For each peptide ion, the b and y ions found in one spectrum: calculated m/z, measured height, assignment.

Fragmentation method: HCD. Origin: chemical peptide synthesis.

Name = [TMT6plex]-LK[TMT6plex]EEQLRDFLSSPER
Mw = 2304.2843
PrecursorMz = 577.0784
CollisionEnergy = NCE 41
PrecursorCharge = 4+
175.119 = 100% = y1+
304.162 = 3% = y2+
343.254 = 24% = b1+
350.760 = 5% = b2++
401.214 = 22% = y3+
415.281 = 19% = b3++
452.619 = 11% = b7+++
479.802 = 38% = b4++
488.246 = 19% = y4+
490.961 = 57% = b8+++
539.984 = 14% = b9+++
543.832 = 51% = b5++
575.278 = 59% = y5+
577.678 = 22% = b10+++
600.374 = 24% = b6++
606.689 = 19% = b11+++
635.700 = 27% = b12+++
655.020 = 11% = y14+++
674.354 = 16% = y11++
688.362 = 27% = y6+
711.065 = 24% = b14+++
735.938 = 5% = b8++
738.876 = 11% = y12++
809.472 = 5% = b9++
835.431 = 35% = y7+
866.014 = 5% = b10++
909.530 = 8% = b11++
950.458 = 22% = y8+
END

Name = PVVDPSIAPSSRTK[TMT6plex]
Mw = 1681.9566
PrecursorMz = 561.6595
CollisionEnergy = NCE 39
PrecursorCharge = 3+
197.128 = 26% = b2+
296.197 = 3% = b3+
376.276 = 4% = y1+
411.224 = 6% = b4+
452.774 = 6% = y6++
477.323 = 2% = y2+
488.293 = 7% = y7++
544.835 = 4% = y8++
588.351 = 7% = y9++
636.877 = 100% = y10++
694.391 = 8% = y11++
743.925 = 7% = y12++
793.459 = 2% = y13++
904.541 = 7% = y6+
975.578 = 4% = y7+
1175.695 = 1% = y9+
END

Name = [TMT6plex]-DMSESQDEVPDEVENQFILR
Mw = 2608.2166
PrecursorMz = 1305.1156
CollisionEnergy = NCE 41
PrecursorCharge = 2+
175.119 = 37% = y1+
288.203 = 8% = y2+
345.197 = 100% = b1+
401.287 = 8% = y3+
476.238 = 33% = b2+
548.355 = 8% = y4+
563.270 = 33% = b3+
676.414 = 7% = y5+
692.312 = 45% = b4+
779.344 = 18% = b5+
790.457 = 25% = y6+
907.403 = 11% = b6+
919.500 = 6% = y7+
1018.568 = 12% = y8+
1022.430 = 57% = b7+
1147.611 = 27% = y9+
1151.472 = 34% = b8+
1250.541 = 12% = b9+
1359.690 = 18% = y11+
1458.759 = 4% = y12+
1587.801 = 3% = y13+
END

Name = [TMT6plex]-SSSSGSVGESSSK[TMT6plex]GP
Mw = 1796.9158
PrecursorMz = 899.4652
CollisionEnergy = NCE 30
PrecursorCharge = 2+
317.202 = 16% = b1+
404.234 = 11% = b2+
491.266 = 11% = b3+
530.350 = 13% = y3+
578.298 = 11% = b4+
617.382 = 9% = y4+
635.320 = 6% = b5+
704.414 = 7% = y5+
722.352 = 17% = b6+
791.446 = 28% = y6+
813.423 = 100% = b13++
821.420 = 27% = b7+
841.934 = 77% = b14++
878.442 = 7% = b8+
920.489 = 4% = y7+
977.510 = 32% = y8+
1007.484 = 22% = b9+
1076.578 = 10% = y9+
1094.516 = 5% = b10+
1163.611 = 3% = y10+
1181.548 = 7% = b11+
1220.632 = 10% = y11+
1268.580 = 7% = b12+
1307.664 = 5% = y12+
1394.696 = 7% = y13+
1481.728 = 6% = y14+
END

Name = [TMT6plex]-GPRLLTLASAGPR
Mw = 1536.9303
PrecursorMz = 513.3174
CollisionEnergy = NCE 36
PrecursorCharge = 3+
175.119 = 32% = y1+
244.135 = 1% = y5++
270.676 = 64% = b3++
272.172 = 8% = y2+
287.192 = 16% = b1+
327.218 = 8% = b4++
329.193 = 16% = y3+
383.760 = 10% = b5++
386.719 = 2% = y8++
400.230 = 22% = y4+
434.284 = 18% = b6++
487.262 = 62% = y5+
490.826 = 27% = b7++
526.345 = 48% = b8++
558.299 = 100% = y6+
569.861 = 84% = b9++
577.854 = 1% = y11++
605.379 = 42% = b10++
626.380 = 7% = y12++
633.890 = 93% = b11++
671.383 = 55% = y7+
682.417 = 22% = b12++
766.514 = 2% = b5+
772.431 = 63% = y8+
867.561 = 6% = b6+
885.515 = 26% = y9+
980.645 = 5% = b7+
998.599 = 24% = y10+
1051.682 = 5% = b8+
1138.715 = 5% = b9+
1209.752 = 2% = b10+
1266.773 = 5% = b11+
END

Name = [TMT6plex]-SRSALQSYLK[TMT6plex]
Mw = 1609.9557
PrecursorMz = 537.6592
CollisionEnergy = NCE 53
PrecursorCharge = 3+
237.155 = 47% = b2++
280.671 = 24% = b3++
316.190 = 18% = b4++
317.202 = 18% = b1+
372.732 = 11% = b5++
376.276 = 100% = y1+
436.761 = 30% = b6++
473.303 = 8% = b2+
480.277 = 10% = b7++
489.360 = 46% = y2+
560.335 = 8% = b3+
561.809 = 2% = b8++
631.372 = 11% = b4+
652.423 = 9% = y3+
739.455 = 8% = y4+
744.457 = 12% = b5+
867.514 = 2% = y5+
872.515 = 5% = b6+
959.547 = 4% = b7+
END

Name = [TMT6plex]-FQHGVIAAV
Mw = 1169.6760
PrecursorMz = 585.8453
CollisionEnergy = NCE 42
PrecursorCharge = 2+
118.086 = 2% = y1+
189.123 = 3% = y2+
350.192 = 100% = b4++
377.239 = 5% = b1+
399.727 = 16% = b5++
456.269 = 2% = b6++
505.297 = 26% = b2+
642.356 = 3% = b3+
699.378 = 8% = b4+
798.446 = 3% = b5+
END

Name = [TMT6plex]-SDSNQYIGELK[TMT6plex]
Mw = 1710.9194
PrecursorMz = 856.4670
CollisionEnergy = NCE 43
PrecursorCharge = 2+
317.202 = 30% = b1+
376.276 = 76% = y1+
432.229 = 100% = b2+
489.360 = 50% = y2+
519.261 = 28% = b3+
618.402 = 13% = y3+
633.304 = 47% = b4+
675.424 = 62% = y4+
761.363 = 91% = b5+
788.508 = 25% = y5+
924.426 = 57% = b6+
951.571 = 15% = y6+
1037.510 = 15% = b7+
1079.630 = 3% = y7+
1094.532 = 11% = b8+
1223.574 = 12% = b9+
1280.705 = 3% = y9+
1336.658 = 3% = b10+
END

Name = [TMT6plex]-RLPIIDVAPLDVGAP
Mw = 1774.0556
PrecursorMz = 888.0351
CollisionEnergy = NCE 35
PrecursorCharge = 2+
116.071 = 20% = y1+
187.108 = 8% = y2+
386.271 = 5% = b1+
499.355 = 3% = b2+
518.839 = 18% = b7++
554.358 = 39% = b8++
602.884 = 12% = b9++
659.426 = 10% = b10++
709.492 = 3% = b4+
716.940 = 100% = b11++
766.474 = 12% = b12++
794.985 = 38% = b13++
822.576 = 4% = b5+
830.503 = 10% = b14++
937.603 = 25% = b6+
1036.672 = 9% = b7+
1107.709 = 30% = b8+
1317.846 = 2% = b10+
1432.873 = 14% = b11+
1588.962 = 2% = b13+
1660.000 = 1% = b14+
END